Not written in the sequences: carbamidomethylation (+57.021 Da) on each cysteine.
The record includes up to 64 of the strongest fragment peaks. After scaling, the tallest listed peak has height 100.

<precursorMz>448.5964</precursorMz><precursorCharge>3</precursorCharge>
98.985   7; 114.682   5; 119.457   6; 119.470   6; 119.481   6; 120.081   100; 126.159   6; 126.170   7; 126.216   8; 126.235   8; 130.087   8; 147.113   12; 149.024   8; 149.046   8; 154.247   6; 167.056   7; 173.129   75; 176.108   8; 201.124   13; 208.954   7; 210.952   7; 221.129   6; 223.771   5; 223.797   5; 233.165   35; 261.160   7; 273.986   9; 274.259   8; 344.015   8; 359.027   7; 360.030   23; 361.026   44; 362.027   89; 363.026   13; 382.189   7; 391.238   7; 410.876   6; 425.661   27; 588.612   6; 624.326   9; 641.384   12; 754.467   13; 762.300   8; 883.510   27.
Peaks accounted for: {"147.113": "y1 +K", "391.238": "y3 +MI", "641.384": "y5 +LH", "754.467": "y6 +I", "883.510": "y7 +E", "261.160": "b2 +IF", "130.087": "y1-NH3", "233.165": "a2", "382.189": "int LHM", "120.081": "immonium F"}
Peptide candidates:
#1 IFTVEILHMIK [0.99]
Mods: none | Elemental formula: C64H106N14O15S | Theoretical neutral mass: 1342.7683 Da | Error: -0.7 ppm | Bonds covered: 6 of 10 | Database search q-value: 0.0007 | Source protein: Signal recognition particle subunit SRP68 (Srp68, Q9VSS2) | Neutral mass: 1342.767 Da

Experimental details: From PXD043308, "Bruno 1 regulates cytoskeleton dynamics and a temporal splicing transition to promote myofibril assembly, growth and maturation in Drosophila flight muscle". Sample source (organism): Drosophila melanogaster. The sample: material: flight muscle. The proteins had been digested by trypsin. Instrument and fragmentation method: Q Exactive HF, HCD.